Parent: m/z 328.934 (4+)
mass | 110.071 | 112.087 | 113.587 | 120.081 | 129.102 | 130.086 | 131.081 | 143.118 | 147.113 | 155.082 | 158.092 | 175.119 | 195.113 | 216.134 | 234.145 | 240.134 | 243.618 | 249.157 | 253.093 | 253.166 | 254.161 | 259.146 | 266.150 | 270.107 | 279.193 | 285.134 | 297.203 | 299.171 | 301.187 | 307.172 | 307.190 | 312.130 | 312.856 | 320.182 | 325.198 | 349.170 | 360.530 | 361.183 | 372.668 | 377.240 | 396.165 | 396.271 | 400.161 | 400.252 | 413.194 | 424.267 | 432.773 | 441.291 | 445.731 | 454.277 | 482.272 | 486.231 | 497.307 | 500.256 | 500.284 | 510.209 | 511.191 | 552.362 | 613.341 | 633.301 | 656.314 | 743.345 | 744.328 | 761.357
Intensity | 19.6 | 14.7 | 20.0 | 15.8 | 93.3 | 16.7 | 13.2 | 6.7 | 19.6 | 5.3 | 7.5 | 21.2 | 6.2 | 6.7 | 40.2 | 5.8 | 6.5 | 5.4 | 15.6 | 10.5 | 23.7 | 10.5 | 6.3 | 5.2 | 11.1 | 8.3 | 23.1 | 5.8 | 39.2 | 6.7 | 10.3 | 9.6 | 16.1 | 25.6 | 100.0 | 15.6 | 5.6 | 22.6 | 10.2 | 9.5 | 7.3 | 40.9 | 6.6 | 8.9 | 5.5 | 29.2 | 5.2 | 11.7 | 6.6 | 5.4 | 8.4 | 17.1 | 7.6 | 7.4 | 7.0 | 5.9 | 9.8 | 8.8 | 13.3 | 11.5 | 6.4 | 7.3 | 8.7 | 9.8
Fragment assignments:
immonium H 110.07
immonium R-NH3 112.09
immonium F 120.08
y1-H2O 129.10
y1-NH3 130.09
y1 147.11
y2-H2O 216.13
y2 234.15
y4++ 243.62
int(HD) 253.09
b2 254.16
int(FH) 285.13
a3 297.20
b3-H2O 307.19
b3 325.20
y3 349.17
b9+++ 360.53
y6-NH3++ 372.67
a4 396.27
int(FHD) 400.16
int(QFH) 413.19
b4 424.27
y4 486.23
b5 552.36
y5 633.30
y6-H2O 743.35
y6-NH3 744.33
y6 761.36
Top hit: RPAVKQFHDSK 99%
PTMs: none | Calculated mass: 1311.7048 Da | Explained intensity: 61% | Order not shown by the fragments: R1-P2

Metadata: Organism of origin: Homo sapiens. Sample conditions: clinical group: histologically normal; time: adult; material: natural killer cells; extract: SDS-PAGE gel protein fractionation; method: gel fractionation, LTQ Orbitrap Elite; fraction: 20. The peptides result from digestion with trypsin. Frag. method: HCD.